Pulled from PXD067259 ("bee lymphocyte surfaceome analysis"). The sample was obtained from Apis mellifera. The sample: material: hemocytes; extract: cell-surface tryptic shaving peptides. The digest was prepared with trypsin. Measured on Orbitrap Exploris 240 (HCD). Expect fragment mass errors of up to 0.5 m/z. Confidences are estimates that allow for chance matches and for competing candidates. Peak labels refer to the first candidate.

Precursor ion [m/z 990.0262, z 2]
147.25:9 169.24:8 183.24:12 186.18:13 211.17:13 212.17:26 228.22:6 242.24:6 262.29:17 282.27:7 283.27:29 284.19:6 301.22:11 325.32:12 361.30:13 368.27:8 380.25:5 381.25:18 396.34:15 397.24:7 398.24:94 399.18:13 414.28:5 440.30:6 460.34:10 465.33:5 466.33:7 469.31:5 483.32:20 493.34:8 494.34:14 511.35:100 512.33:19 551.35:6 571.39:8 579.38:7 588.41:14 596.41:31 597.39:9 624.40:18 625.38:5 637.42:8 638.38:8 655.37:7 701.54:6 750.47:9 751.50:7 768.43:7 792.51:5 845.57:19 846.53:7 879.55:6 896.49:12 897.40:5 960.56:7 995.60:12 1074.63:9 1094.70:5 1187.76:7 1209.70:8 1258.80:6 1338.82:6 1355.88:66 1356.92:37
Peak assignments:
- y1, 147.25
- y2, 262.29
- y3, 361.30
- y4, 460.34
- y5, 588.41
- y6, 701.54
- y8, 845.57
- y9, 960.56
- y10, 1074.63
- y11, 1187.76
- y12, 1258.80
- y13, 1355.88
- b2, 211.17
- b3, 325.32
- b4, 396.34
- b5, 511.35
- b6, 624.40
- b8, 792.51
- y5-NH3, 571.39
- y13-NH3, 1338.82
- b5-H2O, 493.34
- b5-NH3, 494.34
- a2, 183.24
- a4, 368.27
- a5, 483.32
- a6, 596.41
- b5 isotope, 512.33
- b6 isotope, 625.38
- y8 isotope, 846.53
- y13 isotope, 1356.92
Candidate: IPNADIPALNDGSIQVVDK
Posterior probability: 99%
Modified residues: none
Calculated monoisotopic mass: 1978.0371 Da
Error: +0.4 ppm
Intensity explained: 57%
Bond coverage: 16 of 18
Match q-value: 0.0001
Protein: Fatty acid synthase (412815, A0A7M7H069)
Precursor neutral mass: 1978.038 Da
Residues whose order the peaks leave open: I1-P2, G12-S13